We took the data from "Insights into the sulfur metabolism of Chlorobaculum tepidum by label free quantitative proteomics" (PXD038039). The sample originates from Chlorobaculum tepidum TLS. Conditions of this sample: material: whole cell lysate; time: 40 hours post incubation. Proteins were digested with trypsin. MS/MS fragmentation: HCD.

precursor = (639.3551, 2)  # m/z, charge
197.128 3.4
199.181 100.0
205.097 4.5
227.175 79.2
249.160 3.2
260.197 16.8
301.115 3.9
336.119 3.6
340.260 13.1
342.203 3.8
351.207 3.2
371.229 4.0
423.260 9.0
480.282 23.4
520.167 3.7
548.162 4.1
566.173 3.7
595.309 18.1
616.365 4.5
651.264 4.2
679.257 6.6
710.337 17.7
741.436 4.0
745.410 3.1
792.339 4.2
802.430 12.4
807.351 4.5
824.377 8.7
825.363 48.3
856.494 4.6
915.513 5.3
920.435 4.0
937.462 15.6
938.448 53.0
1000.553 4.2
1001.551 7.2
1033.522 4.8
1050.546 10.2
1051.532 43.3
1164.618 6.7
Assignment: LLIIDDN(deam)GYLK
Estimated confidence: confident, 99%
Not ruled out: none close
Modified residues: deamidation on N7 | Chemical formula: C59H96N12O19 | Mass error: +3.3 ppm | Backbone bonds with an ion: 9 of 10 | Taxon: Chlorobaculum tepidum | Precursor neutral mass: 1276.696 Da
Interpreted peaks:
199.181 a2+
227.175 b2+
938.448 y8+
825.363 y7+
1051.532 y9+
480.282 y4+
595.309 y5+
710.337 y6+
260.197 y2+
340.260 b3+
423.260 y3+
1164.618 y10+
1033.522 y9-H2O+
807.351 y7-H2O+
920.435 y8-H2O+
342.203 internal IID
336.119 internal N(deam)GY